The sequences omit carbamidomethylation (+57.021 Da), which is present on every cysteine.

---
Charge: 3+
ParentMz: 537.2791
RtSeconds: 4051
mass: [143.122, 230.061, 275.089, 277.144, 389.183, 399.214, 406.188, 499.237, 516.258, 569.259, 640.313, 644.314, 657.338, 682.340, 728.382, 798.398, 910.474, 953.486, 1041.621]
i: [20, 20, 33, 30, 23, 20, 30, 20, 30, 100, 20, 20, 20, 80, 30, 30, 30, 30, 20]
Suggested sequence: AVCNVIASLLYACR, probability 0.90
Precursor mass error: +2.4 ppm; Intensity explained: 61%; Cleavages seen: 5 of 13; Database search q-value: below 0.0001; Protein: Cytochrome P450 (Cyp2d22, Q9JKY7); Residues: 184-197; Precursor neutral mass: 1608.815 Da
Peaks accounted for: 406.188 -> y3 | 569.259 -> y4 | 640.313 -> b6-NH3 | 657.338 -> b6 | 682.340 -> y5 | 728.382 -> b7 | 798.398 -> b8-NH3 | 910.474 -> b9-H2O | 953.486 -> y8

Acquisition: The origin of the sample is Mus musculus. Peptides were produced with trypsin as the protease. The peptides were measured on TripleTOF 5600.